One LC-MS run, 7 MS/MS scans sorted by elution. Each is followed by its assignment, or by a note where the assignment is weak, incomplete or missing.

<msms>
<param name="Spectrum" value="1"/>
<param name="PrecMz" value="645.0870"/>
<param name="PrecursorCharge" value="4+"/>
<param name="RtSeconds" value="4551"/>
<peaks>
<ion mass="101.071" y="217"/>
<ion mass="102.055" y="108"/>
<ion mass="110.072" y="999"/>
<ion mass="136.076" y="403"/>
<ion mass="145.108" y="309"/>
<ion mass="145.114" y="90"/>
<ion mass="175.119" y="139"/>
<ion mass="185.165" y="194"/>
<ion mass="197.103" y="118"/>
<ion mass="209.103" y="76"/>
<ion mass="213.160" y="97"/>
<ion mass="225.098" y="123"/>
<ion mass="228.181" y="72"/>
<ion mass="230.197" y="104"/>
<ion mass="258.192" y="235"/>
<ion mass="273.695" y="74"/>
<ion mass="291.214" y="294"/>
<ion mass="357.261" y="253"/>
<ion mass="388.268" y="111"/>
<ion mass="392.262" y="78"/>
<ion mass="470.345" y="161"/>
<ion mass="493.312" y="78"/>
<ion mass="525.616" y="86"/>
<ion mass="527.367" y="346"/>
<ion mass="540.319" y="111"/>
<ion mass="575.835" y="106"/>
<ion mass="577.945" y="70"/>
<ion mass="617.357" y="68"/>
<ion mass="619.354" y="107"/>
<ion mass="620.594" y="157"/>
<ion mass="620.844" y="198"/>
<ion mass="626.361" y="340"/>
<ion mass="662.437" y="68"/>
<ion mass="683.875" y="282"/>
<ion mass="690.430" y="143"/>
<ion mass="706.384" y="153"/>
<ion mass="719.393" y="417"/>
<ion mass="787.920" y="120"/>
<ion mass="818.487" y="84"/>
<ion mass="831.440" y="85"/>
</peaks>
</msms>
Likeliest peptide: [iTRAQ4plex]-IVIGYQSHADTATK[iTRAQ4plex]SGS[Phospho]TTK[iTRAQ4plex] (80%); or [iTRAQ4plex]-IVIGYQSHADTATK[iTRAQ4plex]S[Phospho]GSTTK[iTRAQ4plex] (15%)
Organism: Mus musculus
Ions assigned (top candidate): 101.071 imm. Q | 110.072 imm. H | 136.076 imm. Y | 145.108 cleaved tag | 185.165 int(VI-CO) | 197.103 int(SH-CO) | 209.103 int(HA) | 213.160 int(VI) | 225.098 int(SH) | 230.197 a1 | 258.192 b1 | 291.214 y1 | 357.261 b2 | 392.262 y2 | 470.345 b3 | 493.312 y3 | 527.367 b4 | 540.319 y8-H3PO4^2 | 575.835 y9-H3PO4^2 | 619.354 y5-H3PO4 | 620.594 prec-H3PO4^4 | 620.844 prec-H3PO4^4+i | 626.361 y10-H3PO4^2 | 662.437 a5 | 683.875 y11-H3PO4^2 | 690.430 b5 | 706.384 y6-H3PO4 | 719.393 y12-H3PO4^2 | 787.920 y13-H3PO4^2 | 818.487 b6 | 831.440 y14-H3PO4^2

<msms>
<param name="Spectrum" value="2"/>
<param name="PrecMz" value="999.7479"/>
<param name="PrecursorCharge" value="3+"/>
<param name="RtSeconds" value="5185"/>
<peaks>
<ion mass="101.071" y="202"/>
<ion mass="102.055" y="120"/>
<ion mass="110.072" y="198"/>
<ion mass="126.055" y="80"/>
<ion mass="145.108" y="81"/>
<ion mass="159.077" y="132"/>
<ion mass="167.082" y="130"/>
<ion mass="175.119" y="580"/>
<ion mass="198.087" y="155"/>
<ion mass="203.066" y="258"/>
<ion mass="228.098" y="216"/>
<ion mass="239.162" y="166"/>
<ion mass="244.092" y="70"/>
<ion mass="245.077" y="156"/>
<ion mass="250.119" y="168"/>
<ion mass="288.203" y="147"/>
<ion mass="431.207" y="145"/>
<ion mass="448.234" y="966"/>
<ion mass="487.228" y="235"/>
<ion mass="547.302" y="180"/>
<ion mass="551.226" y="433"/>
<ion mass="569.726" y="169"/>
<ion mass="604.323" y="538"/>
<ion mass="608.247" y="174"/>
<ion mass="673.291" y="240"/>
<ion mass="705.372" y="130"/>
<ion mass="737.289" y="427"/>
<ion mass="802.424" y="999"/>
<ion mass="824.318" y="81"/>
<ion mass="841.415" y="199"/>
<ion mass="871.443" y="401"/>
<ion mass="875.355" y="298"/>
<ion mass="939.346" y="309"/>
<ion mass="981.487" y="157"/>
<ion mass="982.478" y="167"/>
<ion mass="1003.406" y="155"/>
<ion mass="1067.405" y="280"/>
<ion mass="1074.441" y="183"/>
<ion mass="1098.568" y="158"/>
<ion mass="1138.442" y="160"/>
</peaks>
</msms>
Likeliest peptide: [iTRAQ4plex]-M[Oxidation]GSDGESDQASGTSSDEVQS[Phospho]PTGVC[Carbamidomethyl]LR (99%)
Modifications: an iTRAQ 4-plex tag on the N-terminus, oxidation on M1, phosphorylation on S20 and carbamidomethylation on C25
Formula: C110[13C]3H186N34[15N]O54PS2
Organism: Mus musculus
Order not shown by the fragments: M1-D4, S11-S20
Ions assigned: 101.071 imm. Q | 102.055 imm. E | 145.108 cleaved tag | 159.077 int(AS) | 175.119 y1 | 203.066 int(SD) | 244.092 int(DQ) | 245.077 int(DE) | 288.203 y2 | 431.207 y3-NH3 | 448.234 y3 | 487.228 b4-CH4SO | 547.302 y4 | 551.226 b4 | 604.323 y5 | 608.247 b5 | 673.291 b6-CH4SO | 705.372 y6 | 737.289 b6 | 802.424 y7 | 824.318 b7 | 871.443 y8-H3PO4 | 875.355 b8-CH4SO | 939.346 b8 | 1003.406 b9-CH4SO | 1067.405 b9 | 1074.441 b10-CH4SO | 1098.568 y10-H3PO4 | 1138.442 b10

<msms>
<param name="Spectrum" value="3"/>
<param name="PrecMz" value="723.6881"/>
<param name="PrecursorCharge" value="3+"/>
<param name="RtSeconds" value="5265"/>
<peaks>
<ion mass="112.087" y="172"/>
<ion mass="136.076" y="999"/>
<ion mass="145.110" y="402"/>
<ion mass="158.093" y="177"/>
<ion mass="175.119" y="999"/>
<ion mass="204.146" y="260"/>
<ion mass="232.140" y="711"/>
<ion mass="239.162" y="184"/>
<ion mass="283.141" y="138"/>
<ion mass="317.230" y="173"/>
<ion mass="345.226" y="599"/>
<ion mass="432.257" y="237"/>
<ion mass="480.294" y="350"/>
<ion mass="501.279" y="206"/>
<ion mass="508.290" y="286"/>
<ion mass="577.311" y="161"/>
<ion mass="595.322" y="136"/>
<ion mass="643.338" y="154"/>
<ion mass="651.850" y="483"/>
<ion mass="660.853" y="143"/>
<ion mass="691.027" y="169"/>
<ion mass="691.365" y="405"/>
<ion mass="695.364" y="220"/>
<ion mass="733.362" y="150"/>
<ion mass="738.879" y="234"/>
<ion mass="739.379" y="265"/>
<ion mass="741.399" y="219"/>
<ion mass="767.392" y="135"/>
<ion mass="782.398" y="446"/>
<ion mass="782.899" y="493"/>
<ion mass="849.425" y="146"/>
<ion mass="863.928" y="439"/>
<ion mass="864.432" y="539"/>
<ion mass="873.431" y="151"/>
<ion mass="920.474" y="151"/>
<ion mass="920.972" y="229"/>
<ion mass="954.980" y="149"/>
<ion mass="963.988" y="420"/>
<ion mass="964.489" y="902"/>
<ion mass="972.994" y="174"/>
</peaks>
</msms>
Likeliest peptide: [iTRAQ4plex]-SLYSSSPGGAYVTRS[Phospho]SAVR (35%); or [iTRAQ4plex]-SLYSSSPGGAYVTRSS[Phospho]AVR (30%); or [iTRAQ4plex]-SLYSSS[Phospho]PGGAYVTRSSAVR (30%)
Organism: Mus musculus
Ions assigned (top candidate): 112.087 imm. R-NH3 | 136.076 imm. Y | 145.110 cleaved tag | 158.093 y1-NH3 | 175.119 y1 | 204.146 a1 | 232.140 b1 | 283.141 int(PGGA) | 317.230 a2 | 345.226 b2 | 432.257 y4 | 480.294 a3 | 501.279 y5-H3PO4 | 508.290 b3 | 577.311 b4-H2O | 595.322 b4 | 651.850 y13-H3PO4^2 | 691.027 prec-H3PO4^3 | 691.365 prec-H3PO4^3+i | 695.364 y14-H3PO4^2 | 738.879 y15-H3PO4^2 | 739.379 y15-H3PO4^2+i | 782.398 y16-H3PO4^2 | 782.899 y16-H3PO4^2+i | 863.928 b16-H3PO4^2 | 864.432 b16-H3PO4^2+i | 920.474 y18-H3PO4^2 | 920.972 y18-H3PO4^2+i

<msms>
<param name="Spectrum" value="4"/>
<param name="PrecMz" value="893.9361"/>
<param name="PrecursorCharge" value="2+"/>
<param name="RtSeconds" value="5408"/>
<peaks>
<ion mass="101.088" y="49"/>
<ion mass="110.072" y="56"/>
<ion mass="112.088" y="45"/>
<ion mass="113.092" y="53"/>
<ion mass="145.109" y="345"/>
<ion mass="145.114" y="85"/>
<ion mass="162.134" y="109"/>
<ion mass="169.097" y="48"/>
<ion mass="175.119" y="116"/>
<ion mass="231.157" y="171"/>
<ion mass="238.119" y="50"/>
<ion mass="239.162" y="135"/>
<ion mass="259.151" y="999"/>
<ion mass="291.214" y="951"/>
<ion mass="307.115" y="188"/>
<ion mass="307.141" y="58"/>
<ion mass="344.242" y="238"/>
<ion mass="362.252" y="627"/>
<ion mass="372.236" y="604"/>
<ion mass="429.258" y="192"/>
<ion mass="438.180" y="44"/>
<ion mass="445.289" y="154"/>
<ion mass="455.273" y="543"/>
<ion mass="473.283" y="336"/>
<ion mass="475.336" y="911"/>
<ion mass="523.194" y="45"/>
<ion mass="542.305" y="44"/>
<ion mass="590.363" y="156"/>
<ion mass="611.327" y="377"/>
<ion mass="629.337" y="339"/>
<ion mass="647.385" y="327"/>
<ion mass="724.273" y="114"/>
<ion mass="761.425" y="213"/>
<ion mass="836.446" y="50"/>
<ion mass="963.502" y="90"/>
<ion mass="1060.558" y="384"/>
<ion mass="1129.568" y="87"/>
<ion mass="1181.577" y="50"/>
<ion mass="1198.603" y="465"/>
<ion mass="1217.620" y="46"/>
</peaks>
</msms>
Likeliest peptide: [iTRAQ4plex]-NLTSS[Phospho]PAMNGDLAK[iTRAQ4plex] (70%); or [iTRAQ4plex]-NLTS[Phospho]SPAMNGDLAK[iTRAQ4plex] (25%)
Organism: Mus musculus
Ions assigned (top candidate): 145.109 cleaved tag | 169.097 int(PA) | 231.157 a1 | 259.151 b1 | 291.214 y1 | 344.242 a2 | 362.252 y2 | 372.236 b2 | 445.289 a3 | 455.273 b3-H2O | 473.283 b3 | 475.336 y3 | 542.305 b4-H2O | 590.363 y4 | 629.337 b5-H3PO4 | 647.385 y5 | 761.425 y6 | 963.502 y8 | 1060.558 y9

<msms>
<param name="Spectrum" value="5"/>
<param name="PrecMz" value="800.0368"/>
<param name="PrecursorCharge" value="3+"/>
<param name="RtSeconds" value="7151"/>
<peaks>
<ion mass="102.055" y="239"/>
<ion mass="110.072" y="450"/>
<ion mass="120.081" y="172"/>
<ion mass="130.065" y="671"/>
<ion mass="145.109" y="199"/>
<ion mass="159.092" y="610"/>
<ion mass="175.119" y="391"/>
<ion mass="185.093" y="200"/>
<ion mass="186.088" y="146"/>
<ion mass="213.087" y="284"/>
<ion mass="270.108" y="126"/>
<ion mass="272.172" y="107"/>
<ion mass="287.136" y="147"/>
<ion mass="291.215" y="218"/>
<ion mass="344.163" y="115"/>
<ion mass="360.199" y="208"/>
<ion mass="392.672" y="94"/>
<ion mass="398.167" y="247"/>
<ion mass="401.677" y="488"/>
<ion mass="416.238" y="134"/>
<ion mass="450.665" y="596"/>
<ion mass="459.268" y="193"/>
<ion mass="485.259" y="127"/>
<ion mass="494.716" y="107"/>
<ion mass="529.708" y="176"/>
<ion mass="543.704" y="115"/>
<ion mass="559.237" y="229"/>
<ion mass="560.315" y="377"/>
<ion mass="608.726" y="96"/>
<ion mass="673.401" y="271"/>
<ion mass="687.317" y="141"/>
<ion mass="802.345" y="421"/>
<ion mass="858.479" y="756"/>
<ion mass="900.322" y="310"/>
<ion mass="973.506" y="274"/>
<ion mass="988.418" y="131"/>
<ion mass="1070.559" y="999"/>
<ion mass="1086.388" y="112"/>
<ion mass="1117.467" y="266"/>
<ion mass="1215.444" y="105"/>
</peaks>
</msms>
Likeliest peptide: [iTRAQ4plex]-RDS[Phospho]SDDWEIPDGQITVGQR (60%); or [iTRAQ4plex]-RDSS[Phospho]DDWEIPDGQITVGQR (30%)
Organism: Mus musculus
Ions assigned (top candidate): 102.055 imm. E | 145.109 cleaved tag | 159.092 imm. W | 175.119 y1 | 185.093 int(PD-CO) | 186.088 int(GQ) | 213.087 int(PD) | 270.108 int(PDG) | 344.163 b5-H3PO4^2 | 360.199 y3 | 398.167 int(PDGQ) | 401.677 b6-H3PO4^2 | 416.238 b2 | 450.665 b6^2 | 459.268 y4 | 485.259 b3-H3PO4 | 494.716 b7-H3PO4^2 | 543.704 b7^2 | 559.237 b8-H3PO4^2 | 560.315 y5 | 673.401 y6 | 687.317 b5-H3PO4 | 802.345 b6-H3PO4 | 858.479 y8 | 900.322 b6 | 973.506 y9 | 988.418 b7-H3PO4 | 1070.559 y10 | 1117.467 b8-H3PO4 | 1215.444 b8

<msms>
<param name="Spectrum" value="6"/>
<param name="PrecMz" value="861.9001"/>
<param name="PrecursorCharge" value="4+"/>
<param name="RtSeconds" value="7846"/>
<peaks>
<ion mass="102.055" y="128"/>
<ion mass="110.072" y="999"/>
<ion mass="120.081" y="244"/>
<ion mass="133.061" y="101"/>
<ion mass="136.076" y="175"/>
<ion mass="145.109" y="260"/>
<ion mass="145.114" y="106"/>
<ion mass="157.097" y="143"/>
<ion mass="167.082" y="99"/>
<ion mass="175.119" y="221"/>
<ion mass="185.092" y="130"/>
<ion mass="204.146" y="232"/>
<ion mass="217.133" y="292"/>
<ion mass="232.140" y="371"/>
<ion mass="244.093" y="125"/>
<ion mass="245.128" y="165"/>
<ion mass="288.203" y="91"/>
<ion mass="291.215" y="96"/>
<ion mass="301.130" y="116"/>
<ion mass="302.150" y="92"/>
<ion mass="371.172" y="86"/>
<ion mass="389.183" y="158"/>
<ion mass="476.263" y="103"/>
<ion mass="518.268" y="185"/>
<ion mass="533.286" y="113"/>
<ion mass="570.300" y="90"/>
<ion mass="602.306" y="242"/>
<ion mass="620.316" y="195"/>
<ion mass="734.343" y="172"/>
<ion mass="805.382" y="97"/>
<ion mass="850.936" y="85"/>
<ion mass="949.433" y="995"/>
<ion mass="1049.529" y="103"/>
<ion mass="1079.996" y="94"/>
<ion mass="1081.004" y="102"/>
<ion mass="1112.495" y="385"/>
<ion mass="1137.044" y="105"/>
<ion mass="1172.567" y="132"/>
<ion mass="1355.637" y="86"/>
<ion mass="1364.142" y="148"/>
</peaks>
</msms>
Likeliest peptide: [iTRAQ4plex]-SPFGSPS[Phospho]AEALSSRLSWPNHYSGASENQTR (30%); or [iTRAQ4plex]-SPFGSPSAEALSSRLS[Phospho]WPNHYSGASENQTR (20%); or [iTRAQ4plex]-SPFGSPSAEALS[Phospho]SRLSWPNHYSGASENQTR (15%); or [iTRAQ4plex]-SPFGSPSAEALSS[Phospho]RLSWPNHYSGASENQTR (15%); or anything else (20%)
Organism: Mus musculus
Ions assigned (top candidate): 102.055 imm. E | 110.072 imm. H | 120.081 imm. F | 136.076 imm. Y | 145.109 cleaved tag | 157.097 int(SP-CO) | 167.082 int(SP-H2O) | 175.119 y1 | 185.092 int(SP) | 204.146 a1 | 217.133 int(PF-CO) | 232.140 b1 | 244.093 int(EN) | 245.128 int(PF) | 301.130 int(HY) | 302.150 int(PFG) | 371.172 int(SWP) | 389.183 int(PFGS) | 476.263 b3 | 518.268 y4 | 533.286 b4 | 602.306 b5-H2O | 620.316 b5 | 734.343 y6 | 805.382 y7 | 850.936 b16-H3PO4^2 | 949.433 y9 | 1049.529 b19-H3PO4^2 | 1079.996 y19-H2O^2 | 1112.495 y10 | 1137.044 y20-NH3^2 | 1172.567 y21-NH3^2 | 1364.142 y25-H3PO4^2

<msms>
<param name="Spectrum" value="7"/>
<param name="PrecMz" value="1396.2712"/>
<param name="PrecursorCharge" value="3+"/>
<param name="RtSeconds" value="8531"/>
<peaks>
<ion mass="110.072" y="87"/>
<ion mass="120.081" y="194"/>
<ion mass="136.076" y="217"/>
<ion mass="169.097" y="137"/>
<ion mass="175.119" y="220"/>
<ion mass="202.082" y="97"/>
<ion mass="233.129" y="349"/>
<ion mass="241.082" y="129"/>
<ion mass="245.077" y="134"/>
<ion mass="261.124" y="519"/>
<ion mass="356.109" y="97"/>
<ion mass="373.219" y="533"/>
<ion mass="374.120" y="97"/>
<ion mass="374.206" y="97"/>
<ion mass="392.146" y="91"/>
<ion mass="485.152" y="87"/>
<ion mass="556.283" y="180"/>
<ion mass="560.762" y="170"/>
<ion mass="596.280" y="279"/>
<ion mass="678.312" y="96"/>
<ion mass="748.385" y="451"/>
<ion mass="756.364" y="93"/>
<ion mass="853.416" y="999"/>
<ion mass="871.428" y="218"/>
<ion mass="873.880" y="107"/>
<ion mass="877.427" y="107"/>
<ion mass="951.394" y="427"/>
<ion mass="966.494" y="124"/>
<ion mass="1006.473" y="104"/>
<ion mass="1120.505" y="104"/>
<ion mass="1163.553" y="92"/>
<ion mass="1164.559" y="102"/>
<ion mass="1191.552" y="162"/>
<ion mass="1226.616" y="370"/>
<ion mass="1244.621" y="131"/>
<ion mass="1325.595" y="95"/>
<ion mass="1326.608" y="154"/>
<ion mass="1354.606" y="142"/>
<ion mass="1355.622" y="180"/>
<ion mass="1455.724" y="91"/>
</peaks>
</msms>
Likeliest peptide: [iTRAQ4plex]-RANFDEENAYFEDEEEDSSNVDLPYIPAENS[Phospho]PTR (90%)
Modifications: an iTRAQ 4-plex tag on the N-terminus and phosphorylation on S31
Formula: C173[13C]3H257N45[15N]O71P
Organism: Mus musculus
Order not shown by the fragments: R1-D5, F11-I26, P27-S31, P32-T33
Ions assigned: 120.081 imm. F | 136.076 imm. Y | 169.097 int(PA) | 175.119 y1 | 202.082 int(SN) | 233.129 int(PY-CO) | 245.077 int(DE) | 261.124 int(PY) | 356.109 int(DEE-H2O) | 373.219 y3 | 374.120 int(DEE) | 374.206 int(LPY) | 392.146 int(FDE) | 556.283 y5-H3PO4 | 560.762 b8^2 | 596.280 b9^2 | 748.385 b5 | 756.364 y7-H3PO4 | 853.416 y8-H3PO4 | 877.427 b6 | 951.394 y8 | 966.494 y9-H3PO4 | 1006.473 b7 | 1120.505 b8 | 1163.553 a9 | 1164.559 a9+i | 1191.552 b9 | 1226.616 y11-H3PO4 | 1354.606 b10

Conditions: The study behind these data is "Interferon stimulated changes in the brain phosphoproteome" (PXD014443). Organism: Mus musculus. The sample: material: primary astrocytes; extract: singly phosphorylated peptides; fraction: 2. The sample was digested using trypsin. Measured on Q Exactive.